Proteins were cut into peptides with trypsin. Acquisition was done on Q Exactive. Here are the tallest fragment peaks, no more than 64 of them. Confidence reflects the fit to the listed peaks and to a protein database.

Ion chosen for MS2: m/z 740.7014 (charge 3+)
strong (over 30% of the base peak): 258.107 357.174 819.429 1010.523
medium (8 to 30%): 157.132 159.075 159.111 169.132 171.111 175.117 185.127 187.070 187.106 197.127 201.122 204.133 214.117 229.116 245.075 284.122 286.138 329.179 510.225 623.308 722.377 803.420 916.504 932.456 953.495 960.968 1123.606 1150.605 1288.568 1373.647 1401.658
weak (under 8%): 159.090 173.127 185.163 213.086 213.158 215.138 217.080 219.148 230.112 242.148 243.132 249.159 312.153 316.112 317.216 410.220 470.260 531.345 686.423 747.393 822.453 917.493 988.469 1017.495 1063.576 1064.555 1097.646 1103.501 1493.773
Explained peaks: 175.117 (y1) | 510.225 (y4) | 623.308 (y5) | 722.377 (y6) | 819.429 (y7) | 410.220 (y7++) | 932.456 (y18++) | 960.968 (y19++) | 187.070 (b2) | 357.174 (b4) | 988.469 (b11) | 1288.568 (b14) | 1401.658 (b15) | 159.075 (a2) | 329.179 (a4) | 1373.647 (a15) | 214.117 (internal-AAA) | 242.148 (internal-AIG)
Likeliest peptide: DAIGPAIDAAANEGIPVIGYDR plus a sodium ion in place of a proton (+21.982 Da), site not determined
Est. probability: 40%
Precursor neutral mass: 2219.082 Da